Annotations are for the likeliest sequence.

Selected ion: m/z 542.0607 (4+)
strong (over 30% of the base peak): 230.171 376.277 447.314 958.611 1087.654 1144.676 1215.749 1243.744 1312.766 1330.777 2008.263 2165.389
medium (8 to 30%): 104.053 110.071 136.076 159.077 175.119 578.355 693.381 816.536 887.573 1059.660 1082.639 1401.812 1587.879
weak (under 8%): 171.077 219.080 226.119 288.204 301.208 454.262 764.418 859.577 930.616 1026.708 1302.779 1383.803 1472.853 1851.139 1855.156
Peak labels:
376.277	y1 +K[TMT6plex]
447.314	y2 +A
578.355	y3 +M
693.381	y4 +D
764.418	y5 +A
301.208	b1 +[TMT6plex]-A
816.536	b4 +GTK[TMT6plex]
887.573	b5 +A
958.611	b6 +A
1087.654	b7 +E
1144.676	b8 +G
1243.744	b9 +V
1330.777	b10 +S
1401.812	b11 +A
1472.853	b12 +A
1587.879	b13 +D
1312.766	b10-H2O
1383.803	b11-H2O
859.577	a5
930.616	a6
1059.660	a7
1215.749	a9
1302.779	a10
159.077	int GT
104.053	Imm-M
230.171	whole tag
Matches:
* [TMT6plex]-AGTK[TMT6plex]AAEGVSAADMAK[TMT6plex] (firm, 99%)
Mods: a TMT 6/10/11-plex tag on the N-terminus, a TMT 6/10/11-plex tag on K4 and a TMT 6/10/11-plex tag on K16 | Precursor mass error: +0.3 ppm | Share of listed intensity explained: 80% | Bonds covered: 13 of 15 | Precursor neutral mass: 2164.214 Da

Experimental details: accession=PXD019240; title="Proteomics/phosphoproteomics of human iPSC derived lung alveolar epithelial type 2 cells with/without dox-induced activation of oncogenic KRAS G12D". The origin of the sample is Homo sapiens. Experimental condition: strain: iPSC line with NKX2-1 GFP and SFTPC tdTomato reporters; material: iPSC-derived alveolar epithelial type 2 cells; genotype: doxycycline-inducible KRAS G12D in AAVS1; extract: whole proteome; tmt mix: doxycycline vs vehicle. Digested with trypsin. What were the spectra measured on? Q Exactive HF-X. Peaks come from MaxQuant's processed lists, in which most multiply charged fragments are given as 1+.